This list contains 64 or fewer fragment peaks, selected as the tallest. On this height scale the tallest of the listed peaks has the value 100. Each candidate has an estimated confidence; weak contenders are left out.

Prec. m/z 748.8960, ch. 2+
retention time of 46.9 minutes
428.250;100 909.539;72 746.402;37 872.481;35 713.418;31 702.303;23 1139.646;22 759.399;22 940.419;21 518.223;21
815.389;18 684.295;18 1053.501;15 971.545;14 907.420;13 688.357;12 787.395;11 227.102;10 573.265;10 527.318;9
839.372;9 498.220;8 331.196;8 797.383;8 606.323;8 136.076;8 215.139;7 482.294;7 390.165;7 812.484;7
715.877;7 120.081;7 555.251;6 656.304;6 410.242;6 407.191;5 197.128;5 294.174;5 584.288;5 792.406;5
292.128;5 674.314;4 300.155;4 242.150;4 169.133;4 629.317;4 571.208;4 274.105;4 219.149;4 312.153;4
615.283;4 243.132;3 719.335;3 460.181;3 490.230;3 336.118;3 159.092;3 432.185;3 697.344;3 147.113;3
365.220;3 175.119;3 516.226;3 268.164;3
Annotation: 175.119 is y1 +R; 688.357 is y6; 759.399 is y7 +A; 872.481 is y8 +L; 971.545 is y9 +V; 1139.646 is y11 +PA; 243.132 is b2 +LE; 215.139 is a2
First choice: LEDPAVLAAELAER
Certainty: 90%
Other contenders: none close
Molecular formula: C65H109N17O23 | Monoisotopic mass: 1495.7882 Da | Precursor error: -7.2 ppm | Intensity explained: 16% | Backbone bonds with an ion: 7 of 13 | Source protein: Uncharacterized protein (PPAR00522_LOCUS1220, A0A7S0UJY1) | Precursor neutral mass: 1495.777 Da

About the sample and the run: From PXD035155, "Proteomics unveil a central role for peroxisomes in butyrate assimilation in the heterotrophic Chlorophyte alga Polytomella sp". The sample was obtained from Polytomella sp. SAG 198.80. Sample details: strain: SAG 198.80; material: cells; medium: HBP medium with butyrate (1 gC/L); time: exponential growth phase. Cleavage enzyme: trypsin. Run on Q Exactive HF.